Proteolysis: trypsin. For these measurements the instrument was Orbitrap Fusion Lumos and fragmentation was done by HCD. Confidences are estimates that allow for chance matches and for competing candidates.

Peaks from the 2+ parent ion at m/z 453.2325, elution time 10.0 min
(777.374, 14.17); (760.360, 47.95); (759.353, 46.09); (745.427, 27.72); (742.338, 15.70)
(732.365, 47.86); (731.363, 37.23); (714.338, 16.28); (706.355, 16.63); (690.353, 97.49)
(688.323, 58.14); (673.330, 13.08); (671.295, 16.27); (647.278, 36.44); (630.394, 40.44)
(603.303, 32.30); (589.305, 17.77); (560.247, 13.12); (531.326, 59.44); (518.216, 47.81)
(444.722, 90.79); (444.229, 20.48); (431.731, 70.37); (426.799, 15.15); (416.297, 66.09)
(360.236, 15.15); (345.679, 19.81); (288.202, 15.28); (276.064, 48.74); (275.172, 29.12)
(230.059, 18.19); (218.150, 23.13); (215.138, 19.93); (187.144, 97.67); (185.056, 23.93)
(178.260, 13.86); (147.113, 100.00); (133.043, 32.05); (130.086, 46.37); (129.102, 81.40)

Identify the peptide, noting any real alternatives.
(carb)-RTGC(cam)IGAK, 0.90

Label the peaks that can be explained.
147.113,y_1 +K
218.150,y_2 +A
275.172,y_3 +G
706.355,y_7
518.216,b_4
688.323,b_6 +IG
759.353,b_7 +A
129.102,y_1-18
130.086,y_1-17
671.295,b_6-17
742.338,b_7-17
731.363,a_7
444.229,p-18^2
444.722,p-17^2
133.043,imm C(cam)